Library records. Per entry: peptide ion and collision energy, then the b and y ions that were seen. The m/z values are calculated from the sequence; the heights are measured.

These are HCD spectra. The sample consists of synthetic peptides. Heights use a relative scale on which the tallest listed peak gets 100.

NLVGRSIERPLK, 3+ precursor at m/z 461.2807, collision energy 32
147.113	3	y1
228.134	6	b2
257.179	1	y4++
260.197	1	y2
321.700	1	y5++
327.203	1	b3
357.250	2	y3
384.224	1	b4
421.758	1	y7++
499.809	1	y8++
513.351	1	y4
528.320	39	y9++
540.325	1	b5
577.854	100	y10++
618.365	2	b11++
627.357	2	b6
634.396	13	y11++
642.393	3	y5
755.477	1	y6
842.509	2	y7

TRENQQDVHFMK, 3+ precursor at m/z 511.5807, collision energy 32
147.113	73	y1
251.124	33	b4++
258.156	24	b2
278.153	31	y2
281.644	36	y4++
315.154	53	b5++
331.178	48	y5++
379.183	7	b6++
387.199	19	b3
388.692	5	y6++
425.222	68	y3
436.696	13	b7++
452.721	4	y7++
486.231	4	b8++
501.242	100	b4
554.760	72	b9++
562.281	69	y4
628.294	31	b10++
629.300	73	b5
661.349	38	y5
693.815	8	b11++
757.359	9	b6
776.376	67	y6
872.386	66	b7
904.435	15	y7
971.454	33	b8
1108.513	3	b9

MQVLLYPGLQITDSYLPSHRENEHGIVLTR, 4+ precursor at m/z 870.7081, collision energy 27
175.119	4	y1
260.106	80	b2
359.175	53	b3
472.259	21	b4
548.957	1	y14+++
585.343	16	b5
658.425	2	y6
662.360	2	y11++
708.359	3	y18+++
730.889	2	y12++
748.406	14	b6
795.484	2	y7
822.423	4	y21+++
822.932	26	y14++
852.769	2	b22+++
879.124	2	y23+++
879.474	16	y15++
902.480	2	b8
911.475	100	y24+++
960.476	6	b25+++
961.006	5	y16++
965.830	31	y25+++
998.171	2	b26+++
1003.524	4	y26+++
1004.522	28	y17++
1041.219	3	y27+++
1062.035	9	y18++
1112.559	32	y19++
1143.623	2	b10
1169.101	16	y20++
1233.130	7	y21++
1289.672	2	y22++
1318.183	5	y23++
1366.709	21	y24++

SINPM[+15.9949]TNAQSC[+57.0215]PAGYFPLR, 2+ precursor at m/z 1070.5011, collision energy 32
175.119	17	y1
201.123	14	b2
288.203	3	y2
315.166	8	b3
385.256	65	y3
412.219	4	b4
532.324	42	y4
559.254	2	b5
695.388	8	y5
752.409	30	y6
774.345	2	b7
823.446	5	y7
845.382	5	b8
913.422	42	y16++
920.499	100	y8
970.443	2	y17++
973.441	2	b9
1080.530	35	y9
1167.562	66	y10
1295.620	43	y11
1366.657	35	y12
1480.700	29	y13
1581.748	31	y14
1728.783	3	y15
1825.836	3	y16

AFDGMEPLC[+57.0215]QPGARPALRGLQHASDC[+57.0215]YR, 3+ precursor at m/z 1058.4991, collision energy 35
175.119	51	y1
219.113	20	b2
334.140	15	b3
338.182	7	y2
391.161	15	b4
498.213	100	y3
700.272	10	y5
822.407	18	y14++
908.368	11	y7
984.483	9	b18++
1013.013	11	y18++
1069.535	9	b20++
1206.532	17	y10

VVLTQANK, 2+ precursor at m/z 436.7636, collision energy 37
147.113	24	y1
199.144	100	b2
261.156	85	y2
281.153	2	y5++
312.228	2	b3
332.193	91	y3
413.276	1	b4
460.251	32	y4
561.299	83	y5
674.383	87	y6
773.452	15	y7

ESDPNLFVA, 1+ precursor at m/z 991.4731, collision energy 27
332.109	4	b3
543.205	13	b5
656.289	75	b6
660.372	23	y6
803.357	100	b7
902.425	58	b8

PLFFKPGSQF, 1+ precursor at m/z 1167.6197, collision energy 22
211.144	5	b2
358.213	17	b3
505.281	28	b4
535.251	40	y5
633.376	100	b5
663.346	19	y6
730.429	4	b6
787.450	4	b7
810.414	9	y7
874.482	12	b8
957.483	11	y8
1002.541	30	b9